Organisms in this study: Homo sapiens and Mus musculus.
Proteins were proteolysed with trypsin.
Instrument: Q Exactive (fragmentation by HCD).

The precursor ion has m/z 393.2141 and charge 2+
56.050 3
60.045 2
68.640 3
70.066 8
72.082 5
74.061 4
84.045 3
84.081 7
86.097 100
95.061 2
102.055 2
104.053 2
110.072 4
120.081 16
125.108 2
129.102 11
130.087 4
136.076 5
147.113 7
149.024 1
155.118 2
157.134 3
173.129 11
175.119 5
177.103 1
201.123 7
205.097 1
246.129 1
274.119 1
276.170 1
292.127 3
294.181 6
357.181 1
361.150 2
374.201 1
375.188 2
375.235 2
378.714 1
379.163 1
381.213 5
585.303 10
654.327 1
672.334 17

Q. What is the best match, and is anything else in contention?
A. LSGFSFK - 0.99

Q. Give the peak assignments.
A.
- imm(S), 60.045
- imm(K-17), 84.081
- imm(L/I), 86.097
- imm(F), 120.081
- y1-18, 129.102
- y1-17, 130.087
- y1, 147.113
- a2, 173.129
- int(GF-28), 177.103
- b2, 201.123
- int(GF), 205.097
- int(SGF-18), 274.119
- y2-18, 276.170
- int(SGF), 292.127
- y2, 294.181
- int(SGFS), 379.163
- y3, 381.213
- y5, 585.303
- y6-18, 654.327
- y6, 672.334

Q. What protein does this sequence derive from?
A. Myristoylated alanine-rich C-kinase substrate (MARCKS, P29966, Homo sapiens), residues 166 to 172 (shared; other genes: 1).